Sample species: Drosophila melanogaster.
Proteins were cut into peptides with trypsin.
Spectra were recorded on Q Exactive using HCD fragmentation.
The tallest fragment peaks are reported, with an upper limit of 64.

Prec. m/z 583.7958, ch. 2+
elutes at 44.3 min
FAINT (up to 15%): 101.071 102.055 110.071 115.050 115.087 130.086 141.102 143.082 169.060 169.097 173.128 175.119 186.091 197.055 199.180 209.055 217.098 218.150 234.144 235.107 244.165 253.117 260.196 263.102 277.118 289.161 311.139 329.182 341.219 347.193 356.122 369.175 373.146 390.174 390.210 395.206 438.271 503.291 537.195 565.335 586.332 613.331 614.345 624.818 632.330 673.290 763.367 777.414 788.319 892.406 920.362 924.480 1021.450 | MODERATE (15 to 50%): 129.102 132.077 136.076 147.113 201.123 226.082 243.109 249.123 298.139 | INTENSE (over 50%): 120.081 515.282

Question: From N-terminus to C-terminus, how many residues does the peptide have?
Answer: Peptide length = 10 residues.

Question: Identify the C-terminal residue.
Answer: Lysine [K].

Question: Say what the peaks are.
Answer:
- Imm-F, 120.08
- y5, 515.28
- b2, 243.11
- y2-NH3, 201.12
- Imm-Y, 136.08
- y1, 147.11
- y1-H2O, 129.10
- b2-NH3, 226.08
- int PAE, 298.14
- y6, 614.35
- y1-NH3, 130.09
- int PAEA, 369.18
- y7, 777.41
- y8, 924.48
- y2, 218.15
- int PA, 169.10
- Imm-Q, 101.07
- b3, 390.17
- y3-H2O, 329.18
- int PA-CO, 141.10
- y3, 347.19
- Imm-E, 102.06
- int FY, 311.14
- b3-NH3, 373.15

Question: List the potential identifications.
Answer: NQFYVPAEAK 0.99

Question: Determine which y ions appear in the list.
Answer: y1, y2, y3, y5, y6, y7 and y8.